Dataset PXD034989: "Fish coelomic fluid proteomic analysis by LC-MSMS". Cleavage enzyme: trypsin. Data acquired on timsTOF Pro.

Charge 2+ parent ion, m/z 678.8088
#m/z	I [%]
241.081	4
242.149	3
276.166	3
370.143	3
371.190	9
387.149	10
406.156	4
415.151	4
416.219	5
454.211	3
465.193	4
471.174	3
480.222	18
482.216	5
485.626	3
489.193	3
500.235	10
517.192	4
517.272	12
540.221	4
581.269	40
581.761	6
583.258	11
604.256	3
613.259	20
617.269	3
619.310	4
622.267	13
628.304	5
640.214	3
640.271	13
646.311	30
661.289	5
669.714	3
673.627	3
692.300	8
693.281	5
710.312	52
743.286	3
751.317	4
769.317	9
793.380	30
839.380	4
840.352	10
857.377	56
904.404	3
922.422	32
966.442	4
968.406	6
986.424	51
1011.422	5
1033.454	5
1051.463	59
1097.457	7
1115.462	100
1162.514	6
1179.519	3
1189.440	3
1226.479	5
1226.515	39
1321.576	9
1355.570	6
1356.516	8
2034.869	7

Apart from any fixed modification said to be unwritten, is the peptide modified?
Affirmative: oxidation on M9.

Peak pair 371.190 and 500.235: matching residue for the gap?
Observed difference: 129.045. Matching residue: glutamate (E). Residue mass: 129.043.

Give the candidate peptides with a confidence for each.
  IQEEFETGM(ox)TR | 99%

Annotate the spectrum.
y2 276.166
y4 480.222
y5 581.269
y6 710.312
y7 857.377
y8 986.424
y9 1115.462
y10++ 622.267
b2 242.149
b3 371.190
b4 500.235
y5-CH4SO 517.272
y6-CH4SO 646.311
y6-H2O 692.300
y6-NH3 693.281
y7-CH4SO 793.380
y7-NH3 840.352
y8-CH4SO 922.422
y8-H2O 968.406
y9-CH4SO 1051.463
y9-H2O 1097.457
y10-CH4SO 1179.519
y10-H2O++ 613.259
internal QEE 387.149
internal EEF 406.156

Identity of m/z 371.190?
m/z 371.190 = b3; the first 3 residues (IQE), charge 1+.